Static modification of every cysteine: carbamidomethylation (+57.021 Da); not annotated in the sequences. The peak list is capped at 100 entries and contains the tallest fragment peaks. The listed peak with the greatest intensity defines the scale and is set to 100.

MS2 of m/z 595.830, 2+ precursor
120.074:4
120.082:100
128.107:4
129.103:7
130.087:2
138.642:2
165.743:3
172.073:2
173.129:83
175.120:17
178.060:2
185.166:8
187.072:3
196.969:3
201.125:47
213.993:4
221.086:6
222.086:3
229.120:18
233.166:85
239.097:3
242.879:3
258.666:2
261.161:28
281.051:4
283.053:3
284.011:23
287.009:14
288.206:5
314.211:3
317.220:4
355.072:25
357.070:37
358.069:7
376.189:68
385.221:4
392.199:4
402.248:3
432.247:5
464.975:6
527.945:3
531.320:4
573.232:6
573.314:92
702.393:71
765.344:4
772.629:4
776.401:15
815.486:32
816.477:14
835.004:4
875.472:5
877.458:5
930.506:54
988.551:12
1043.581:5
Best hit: FLDLKGN(+0.98)NLR
Match probability: 99%
Other possibilities: none
Theoretical neutral mass: 1189.6455 Da
Protein match: Leucine-rich repeat-containing protein 45 (LRRC45, Q96CN5)
Location: 90-99
Protein's organism: Homo sapiens
Measured neutral mass: 1189.645 Da
Peak assignments: 175.120 (y1), 288.206 (y2), 402.248 (y3), 702.393 (y6), 930.506 (y8), 1043.581 (y9), 261.161 (b2), 376.189 (b3), 385.221 (y3-NH3), 233.166 (a2), 201.125 (internal LD-CO), 229.120 (internal LD), 120.082 (F immonium)

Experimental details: Organism of origin: Homo sapiens. The protein sample was treated with trypsin for digestion. Acquired with HCD fragmentation.